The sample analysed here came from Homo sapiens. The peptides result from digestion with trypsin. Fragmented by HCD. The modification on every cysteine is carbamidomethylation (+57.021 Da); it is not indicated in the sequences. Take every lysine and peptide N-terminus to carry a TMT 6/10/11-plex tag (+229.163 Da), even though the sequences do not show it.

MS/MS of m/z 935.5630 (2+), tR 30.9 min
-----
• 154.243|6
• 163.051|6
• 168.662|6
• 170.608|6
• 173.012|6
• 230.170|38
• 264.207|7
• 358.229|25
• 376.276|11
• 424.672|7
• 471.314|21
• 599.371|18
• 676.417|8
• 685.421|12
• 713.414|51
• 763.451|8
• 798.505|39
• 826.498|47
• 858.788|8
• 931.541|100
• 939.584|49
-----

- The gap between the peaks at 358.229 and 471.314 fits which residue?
  It works out to 113.085, which fits leucine or isoleucine (L/I) (residue mass 113.084).

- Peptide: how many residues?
  15 residues in total.

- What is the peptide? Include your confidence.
  - GALQNIIPASTGAAK	99%

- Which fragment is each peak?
  whole tag at 230.170 | b2+ at 358.229 | y1+ at 376.276 | b3+ at 471.314 | b4+ at 599.371 | y5+ at 676.417 | a5+ at 685.421 | b5+ at 713.414 | y6+ at 763.451 | a6+ at 798.505 | b6+ at 826.498 | y8+ at 931.541 | b7+ at 939.584

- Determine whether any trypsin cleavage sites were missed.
  Missed sites: 0.

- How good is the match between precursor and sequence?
  The deviation from the calculated m/z of 935.5617 is +1.3 ppm.